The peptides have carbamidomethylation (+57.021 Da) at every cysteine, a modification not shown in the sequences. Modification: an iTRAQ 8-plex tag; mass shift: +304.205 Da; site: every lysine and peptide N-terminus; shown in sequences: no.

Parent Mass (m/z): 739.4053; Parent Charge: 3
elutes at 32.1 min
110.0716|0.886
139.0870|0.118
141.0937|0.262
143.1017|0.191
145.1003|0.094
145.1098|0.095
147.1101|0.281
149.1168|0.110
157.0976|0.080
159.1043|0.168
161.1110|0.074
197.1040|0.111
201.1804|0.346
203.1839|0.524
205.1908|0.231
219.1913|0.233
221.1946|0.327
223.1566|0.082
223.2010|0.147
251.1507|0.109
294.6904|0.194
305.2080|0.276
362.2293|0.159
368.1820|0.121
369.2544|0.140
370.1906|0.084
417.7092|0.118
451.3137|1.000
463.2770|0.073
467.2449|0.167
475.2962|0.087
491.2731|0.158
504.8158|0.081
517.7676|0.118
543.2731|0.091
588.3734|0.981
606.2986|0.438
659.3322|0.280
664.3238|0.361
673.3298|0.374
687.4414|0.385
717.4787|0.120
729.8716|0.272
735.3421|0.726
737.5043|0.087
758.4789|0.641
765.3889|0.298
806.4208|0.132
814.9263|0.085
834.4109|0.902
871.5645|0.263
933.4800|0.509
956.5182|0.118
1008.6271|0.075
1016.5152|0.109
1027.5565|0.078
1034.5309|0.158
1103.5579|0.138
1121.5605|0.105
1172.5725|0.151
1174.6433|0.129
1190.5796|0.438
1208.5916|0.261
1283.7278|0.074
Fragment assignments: 451.31 is y1; 588.37 is y2; 294.69 is y2++; 687.44 is y3; 758.48 is y4; 871.56 is y5; 1008.63 is y6; 504.82 is y6++; 1283.73 is y9; 362.23 is b1; 491.27 is b2; 606.30 is b3; 735.34 is b4; 834.41 is b5; 933.48 is b6; 1034.53 is b7; 1121.56 is b8; 1208.59 is b9; 673.33 is b10++; 729.87 is b11++; 765.39 is b12++; 814.93 is b13++; 1016.52 is b7-H2O; 1103.56 is b8-H2O; 1190.58 is b9-H2O; 664.32 is b10-H2O++; 463.28 is a2; 806.42 is a5; 223.16 is internal HL-CO; 251.15 is internal HL; 110.07 is immonium H
Peptide: GEDEVVTSSHLAVHK (confident, 99%)
PTMs: only the fixed ones | Chemical formula: C82[13C]14H158N26[15N]2O31 | Error: -5.3 ppm | Intensity explained: 65% | Bonds covered: 14 of 14 | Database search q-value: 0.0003 | Observed mass: 2215.194 Da | Stretches of unproven order: none

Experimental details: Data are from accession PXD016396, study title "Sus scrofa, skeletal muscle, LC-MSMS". Sample source (organism): Sus scrofa domesticus. Sample conditions: run type: fraction series; strain: Duroc x Landrace x Large White crossbred; material: longissimus dorsi skeletal muscle; multiplexed diets: control (1.31% lysine), lysine deficiency (0.83% lysine), lysine rescue, pooled reference; fraction: 8. Cleaved with trypsin. Tandem mass spectra were obtained on Orbitrap Fusion by means of HCD fragmentation.